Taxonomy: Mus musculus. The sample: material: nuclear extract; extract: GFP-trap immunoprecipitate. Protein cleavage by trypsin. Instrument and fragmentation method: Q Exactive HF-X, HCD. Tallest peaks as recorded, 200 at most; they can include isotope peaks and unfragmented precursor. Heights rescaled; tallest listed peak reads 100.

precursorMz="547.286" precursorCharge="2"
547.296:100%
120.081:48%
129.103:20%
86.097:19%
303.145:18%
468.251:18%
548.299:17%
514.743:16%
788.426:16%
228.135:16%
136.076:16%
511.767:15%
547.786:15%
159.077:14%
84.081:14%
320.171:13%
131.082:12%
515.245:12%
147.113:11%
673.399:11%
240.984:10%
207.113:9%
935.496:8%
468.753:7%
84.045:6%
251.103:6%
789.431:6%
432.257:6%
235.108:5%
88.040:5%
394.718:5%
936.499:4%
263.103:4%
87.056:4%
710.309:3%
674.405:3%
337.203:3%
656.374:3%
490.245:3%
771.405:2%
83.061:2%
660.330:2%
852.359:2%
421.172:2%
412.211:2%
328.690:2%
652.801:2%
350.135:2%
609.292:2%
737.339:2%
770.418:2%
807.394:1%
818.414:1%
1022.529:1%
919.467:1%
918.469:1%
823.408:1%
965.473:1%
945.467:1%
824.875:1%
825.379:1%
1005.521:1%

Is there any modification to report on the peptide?
Negative.

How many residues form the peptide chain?
Peptide length = 9 residues.

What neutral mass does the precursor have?
Take the m/z, subtract 1.00728, multiply what remains by 2, and you get 1092.557 Da.

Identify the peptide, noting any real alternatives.
ASFDQLREK (99%)

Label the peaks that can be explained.
y_1 (147.113), y_3 (432.257), y_5 (673.399), y_5++ (337.203), y_6 (788.426), y_6++ (394.718), y_7 (935.496), y_7++ (468.251), y_8 (1022.529), y_8++ (511.767), b_2 (159.077), b_4 (421.172), b_7 (818.414), y_1-H2O (129.103), y_5-NH3 (656.374), y_5-NH3++ (328.690), y_6-H2O (770.418), y_6-NH3 (771.405), y_7-NH3 (918.469), a_2 (131.082), int. SF-CO (207.113), int. SF (235.108), int. FD (263.103), int. SFD (350.135), imm(E-H2O) (84.045), imm(K-NH3) (84.081), imm(L/I) (86.097), imm(D) (88.040), imm(F) (120.081), y_7++ iso1 (468.753), y_5 iso1 (674.405), y_6 iso1 (789.431), y_7-NH3 iso1 (919.467), y_7 iso1 (936.499)

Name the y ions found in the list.
y1, y3, y5, y6, y7 and y8.

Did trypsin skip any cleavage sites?
1: after R7.

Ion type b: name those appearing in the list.
b2, b4 and b7.

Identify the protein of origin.
Ankyrin repeat domain-containing protein 11 (Ankrd11, E9Q4F7), residues 1069 to 1077.